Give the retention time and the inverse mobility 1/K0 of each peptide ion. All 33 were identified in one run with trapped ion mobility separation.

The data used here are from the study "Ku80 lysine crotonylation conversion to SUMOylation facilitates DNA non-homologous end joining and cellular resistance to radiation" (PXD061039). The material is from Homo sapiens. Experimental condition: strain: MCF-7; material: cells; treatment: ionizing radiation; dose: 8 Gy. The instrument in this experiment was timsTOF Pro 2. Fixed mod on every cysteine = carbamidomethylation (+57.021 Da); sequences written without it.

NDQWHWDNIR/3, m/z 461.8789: 27.4 min, 1/K0 0.761
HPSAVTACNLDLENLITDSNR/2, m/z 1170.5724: 54.7 min, 1/K0 1.256
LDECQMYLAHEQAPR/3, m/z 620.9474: 22.8 min, 1/K0 0.937
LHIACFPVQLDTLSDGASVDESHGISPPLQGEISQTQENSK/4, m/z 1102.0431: 69.1 min, 1/K0 1.083
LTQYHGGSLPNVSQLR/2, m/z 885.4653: 29.1 min, 1/K0 1.135
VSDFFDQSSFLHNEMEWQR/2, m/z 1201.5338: 65.5 min, 1/K0 1.275
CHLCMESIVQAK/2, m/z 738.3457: 24.2 min, 1/K0 1.060
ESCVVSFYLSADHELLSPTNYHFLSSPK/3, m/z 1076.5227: 76.4 min, 1/K0 1.206
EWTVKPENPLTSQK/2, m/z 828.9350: 30.5 min, 1/K0 1.070
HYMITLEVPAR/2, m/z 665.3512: 36.5 min, 1/K0 0.996
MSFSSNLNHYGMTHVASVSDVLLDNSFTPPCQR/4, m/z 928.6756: 67.1 min, 1/K0 0.920
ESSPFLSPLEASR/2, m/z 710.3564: 45.6 min, 1/K0 0.982
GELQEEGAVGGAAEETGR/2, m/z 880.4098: 17.0 min, 1/K0 1.074
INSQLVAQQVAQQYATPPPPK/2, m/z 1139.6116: 43.5 min, 1/K0 1.273
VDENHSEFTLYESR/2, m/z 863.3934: 23.7 min, 1/K0 1.088
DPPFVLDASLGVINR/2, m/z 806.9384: 74.6 min, 1/K0 1.064
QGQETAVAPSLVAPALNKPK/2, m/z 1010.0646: 33.1 min, 1/K0 1.193
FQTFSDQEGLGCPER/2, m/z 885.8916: 31.1 min, 1/K0 1.082
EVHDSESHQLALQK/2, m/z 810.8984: 6.4 min, 1/K0 1.083
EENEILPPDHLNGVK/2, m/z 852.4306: 28.0 min, 1/K0 1.082
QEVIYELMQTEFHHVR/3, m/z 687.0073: 55.8 min, 1/K0 0.910
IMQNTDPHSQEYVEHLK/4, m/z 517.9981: 15.5 min, 1/K0 0.809
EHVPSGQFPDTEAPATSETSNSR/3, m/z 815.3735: 20.0 min, 1/K0 0.930
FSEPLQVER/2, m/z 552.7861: 24.2 min, 1/K0 0.897
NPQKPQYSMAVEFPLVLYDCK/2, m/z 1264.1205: 68.5 min, 1/K0 1.327
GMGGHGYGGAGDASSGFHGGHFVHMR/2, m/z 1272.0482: 13.8 min, 1/K0 1.260
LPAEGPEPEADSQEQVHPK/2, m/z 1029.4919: 13.0 min, 1/K0 1.152
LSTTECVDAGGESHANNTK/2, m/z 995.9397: 6.6 min, 1/K0 1.159
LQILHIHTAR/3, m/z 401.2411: 14.8 min, 1/K0 0.764
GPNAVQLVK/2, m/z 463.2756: 13.9 min, 1/K0 0.814
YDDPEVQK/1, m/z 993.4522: 6.4 min, 1/K0 1.116
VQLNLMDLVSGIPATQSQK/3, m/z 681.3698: 78.5 min, 1/K0 1.001
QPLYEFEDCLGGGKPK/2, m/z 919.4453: 36.7 min, 1/K0 1.183